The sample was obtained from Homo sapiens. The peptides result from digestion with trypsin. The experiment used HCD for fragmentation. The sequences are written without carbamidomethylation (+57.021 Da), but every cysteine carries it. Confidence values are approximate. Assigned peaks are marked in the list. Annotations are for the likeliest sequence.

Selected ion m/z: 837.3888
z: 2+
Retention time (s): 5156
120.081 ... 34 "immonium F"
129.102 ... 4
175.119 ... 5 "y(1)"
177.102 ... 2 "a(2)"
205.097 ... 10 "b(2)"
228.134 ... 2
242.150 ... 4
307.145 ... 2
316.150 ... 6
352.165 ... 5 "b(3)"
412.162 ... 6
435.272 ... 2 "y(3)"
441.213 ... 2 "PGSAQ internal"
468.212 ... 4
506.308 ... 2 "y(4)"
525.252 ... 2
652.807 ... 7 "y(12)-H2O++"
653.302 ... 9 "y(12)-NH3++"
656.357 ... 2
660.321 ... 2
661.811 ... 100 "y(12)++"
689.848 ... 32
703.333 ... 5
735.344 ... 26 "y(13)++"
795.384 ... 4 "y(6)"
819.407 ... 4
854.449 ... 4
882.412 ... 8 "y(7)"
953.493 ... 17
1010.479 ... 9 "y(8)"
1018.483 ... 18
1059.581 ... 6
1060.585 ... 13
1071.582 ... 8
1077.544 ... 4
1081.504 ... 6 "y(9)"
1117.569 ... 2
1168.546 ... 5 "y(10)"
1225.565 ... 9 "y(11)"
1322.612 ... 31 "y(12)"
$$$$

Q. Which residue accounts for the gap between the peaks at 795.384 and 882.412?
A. Gap of 87.028 observed, consistent with residue mass 87.032 for serine (S).

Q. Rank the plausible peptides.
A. GFFPGSAQSCEAFLR
Estimated confidence: near certain